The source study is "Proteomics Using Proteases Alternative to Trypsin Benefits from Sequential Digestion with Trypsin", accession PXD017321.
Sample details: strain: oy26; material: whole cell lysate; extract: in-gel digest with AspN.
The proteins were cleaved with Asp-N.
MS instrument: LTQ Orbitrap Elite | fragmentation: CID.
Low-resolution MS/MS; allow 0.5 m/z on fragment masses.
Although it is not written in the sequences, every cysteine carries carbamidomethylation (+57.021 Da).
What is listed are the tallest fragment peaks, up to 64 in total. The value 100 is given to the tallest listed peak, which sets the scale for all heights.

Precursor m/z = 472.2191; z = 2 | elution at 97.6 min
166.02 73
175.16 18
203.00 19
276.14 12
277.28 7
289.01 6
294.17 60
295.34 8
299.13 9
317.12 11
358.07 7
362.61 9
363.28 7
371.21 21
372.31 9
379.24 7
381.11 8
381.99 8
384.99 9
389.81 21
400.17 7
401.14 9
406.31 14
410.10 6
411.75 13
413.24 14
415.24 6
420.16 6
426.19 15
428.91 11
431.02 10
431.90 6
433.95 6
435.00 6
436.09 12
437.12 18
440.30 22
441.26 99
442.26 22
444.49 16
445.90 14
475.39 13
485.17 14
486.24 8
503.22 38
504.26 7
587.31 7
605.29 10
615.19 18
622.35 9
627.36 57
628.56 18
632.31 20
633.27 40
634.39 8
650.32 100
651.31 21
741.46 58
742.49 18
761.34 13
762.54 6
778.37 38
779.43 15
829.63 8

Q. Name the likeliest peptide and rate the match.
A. DSNWFKF
Match confidence: high, 99%

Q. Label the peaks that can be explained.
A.
- y1, 166.02
- y2, 294.17
- y3, 441.26
- y4, 627.36
- y5, 741.46
- y5 2+, 371.21
- b2, 203.00
- b3, 317.12
- b4, 503.22
- b5, 650.32
- b6, 778.37
- b6 2+, 389.81
- y2-H2O, 276.14
- b3-H2O, 299.13
- b4-H2O, 485.17
- b5-H2O, 632.31
- b5-NH3, 633.27
- b6-NH3, 761.34
- a2, 175.16
- y3 13C, 442.26
- b4 13C, 504.26
- b5-NH3 13C, 634.39
- b5 13C, 651.31
- y5 13C, 742.49
- b6-NH3 13C, 762.54
- b6 13C, 779.43